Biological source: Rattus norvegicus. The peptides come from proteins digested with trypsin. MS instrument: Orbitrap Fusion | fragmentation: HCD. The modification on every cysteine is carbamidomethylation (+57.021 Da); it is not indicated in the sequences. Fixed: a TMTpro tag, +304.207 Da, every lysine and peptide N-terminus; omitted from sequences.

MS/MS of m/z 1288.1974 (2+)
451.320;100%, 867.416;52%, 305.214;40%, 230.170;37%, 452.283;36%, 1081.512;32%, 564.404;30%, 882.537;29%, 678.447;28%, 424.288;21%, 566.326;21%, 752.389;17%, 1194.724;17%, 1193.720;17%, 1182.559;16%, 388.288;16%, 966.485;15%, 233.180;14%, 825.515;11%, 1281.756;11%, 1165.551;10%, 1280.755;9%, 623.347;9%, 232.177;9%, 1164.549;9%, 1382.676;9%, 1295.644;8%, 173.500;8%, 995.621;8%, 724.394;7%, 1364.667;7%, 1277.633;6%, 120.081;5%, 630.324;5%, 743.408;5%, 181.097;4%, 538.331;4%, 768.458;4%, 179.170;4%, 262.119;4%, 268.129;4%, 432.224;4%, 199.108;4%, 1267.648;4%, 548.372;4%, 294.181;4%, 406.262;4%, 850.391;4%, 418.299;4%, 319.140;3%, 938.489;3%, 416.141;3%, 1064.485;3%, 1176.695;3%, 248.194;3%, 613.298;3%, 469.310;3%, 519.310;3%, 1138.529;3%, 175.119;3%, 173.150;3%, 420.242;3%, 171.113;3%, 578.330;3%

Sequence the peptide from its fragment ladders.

The precursor has m/z 1288.1974 and charge 2+, which gives a neutral mass of 2574.380 Da.

y ions: C-terminus first, starting mass water plus a proton (19.018):
y1 451.320: +432.302 = K(+304.21)
y2 564.404: +113.084 = L/I
y3 678.447: +114.043 = N
y4 825.515: +147.068 = F
y5 882.537: +57.022 = G
y6 995.621: +113.084 = L/I
y8 1193.720: +198.099 = a gap, perhaps P + T
y9 1280.755: +87.035 = S
Remainder from the last y ion to MH+: 1294.63 = residues left unassigned

For the b series, read from the N-terminus and start from a proton (1.007):
b1 452.283: +451.276 = F with the terminal +304.21
b2 566.326: +114.043 = N
b3 623.347: +57.021 = G
b4 752.389: +129.042 = E
b5 867.416: +115.027 = D
b6 966.485: +99.069 = V
b7 1081.512: +115.027 = D
b8 1182.559: +101.047 = T
b9 1295.644: +113.085 = L/I
b10 1382.676: +87.032 = S

Putting the steps together: FNGEDVDTLS<198.099>LGFNLK. This is not a full sequence. L stands for leucine or isoleucine, which have the same mass.

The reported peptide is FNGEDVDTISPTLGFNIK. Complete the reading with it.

198.099 Da is PT, whose residues add up to 198.100.
Peptide mass: 2574.383 Da (calculated).

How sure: very strong
Ion assignments: 451.320 = y1, 867.416 = b5, 305.214 = whole tag, 452.283 = b1, 1081.512 = b7, 564.404 = y2, 882.537 = y5, 678.447 = y3, 424.288 = a1, 566.326 = b2, 752.389 = b4, 1194.724 = y8 isotope, 1193.720 = y8, 1182.559 = b8, 966.485 = b6, 825.515 = y4, 1281.756 = y9 isotope, 1165.551 = b8-H2O isotope, 1280.755 = y9, 623.347 = b3, 1164.549 = b8-H2O, 1382.676 = b10, 1295.644 = b9, 995.621 = y6, 724.394 = a4, 1364.667 = b10-H2O, 1277.633 = b9-H2O, 120.081 = imm F, 630.324 = int. PTLGFN, 181.097 = int. PT-H2O, 538.331 = a2, 262.119 = int. FN, 432.224 = int. LGFN, 199.108 = int. PT, 1267.648 = a9, 850.391 = b5-NH3, 319.140 = int. GFN, 938.489 = a6, 416.141 = int. NGED, 1064.485 = b7-NH3, 1176.695 = y8-NH3, 171.113 = int. LG